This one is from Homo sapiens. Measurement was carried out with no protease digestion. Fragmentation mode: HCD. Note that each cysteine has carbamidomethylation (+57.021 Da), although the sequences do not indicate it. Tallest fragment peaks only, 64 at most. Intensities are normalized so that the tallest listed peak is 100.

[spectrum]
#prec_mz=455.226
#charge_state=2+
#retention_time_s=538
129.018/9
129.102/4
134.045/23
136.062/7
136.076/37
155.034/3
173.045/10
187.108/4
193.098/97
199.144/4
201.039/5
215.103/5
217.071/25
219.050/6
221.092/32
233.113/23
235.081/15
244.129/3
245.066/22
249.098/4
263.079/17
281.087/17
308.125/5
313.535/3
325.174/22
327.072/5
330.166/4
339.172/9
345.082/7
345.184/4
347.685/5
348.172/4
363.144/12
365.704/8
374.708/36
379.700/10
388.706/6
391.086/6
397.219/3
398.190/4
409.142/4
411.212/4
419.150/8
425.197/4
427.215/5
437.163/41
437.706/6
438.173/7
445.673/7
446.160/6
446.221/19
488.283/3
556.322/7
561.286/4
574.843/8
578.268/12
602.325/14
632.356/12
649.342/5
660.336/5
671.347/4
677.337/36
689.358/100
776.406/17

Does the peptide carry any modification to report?
No modifications to list.

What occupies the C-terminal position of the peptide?
D = aspartate.

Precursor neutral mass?
That works out to 908.437 Da: (m/z − 1.00728) × 2.

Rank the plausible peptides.
GYSNRVVD (prob. 0.99)

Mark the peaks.
y1: 134.05
immonium Y: 136.08
a2: 193.10
internal-VV: 199.14
y2-H2O: 215.10
b2: 221.09
y2: 233.11
b3: 308.13
b6-H2O++: 330.17
b6++: 339.17
y6++: 345.18
b7-H2O++: 379.70
b7++: 388.71
precursor-H2O++: 446.22
y4: 488.28
b5: 578.27
y5: 602.33
a6: 649.34
y6-H2O: 671.35
b6: 677.34
y6: 689.36
b7: 776.41

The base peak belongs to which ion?
That's y6 at m/z 689.358, in other words the last 6 residues (SNRVVD), charge 1+.

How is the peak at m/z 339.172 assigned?
The m/z 339.172 peak is b6++, meaning the first 6 residues (GYSNRV), charge 2+.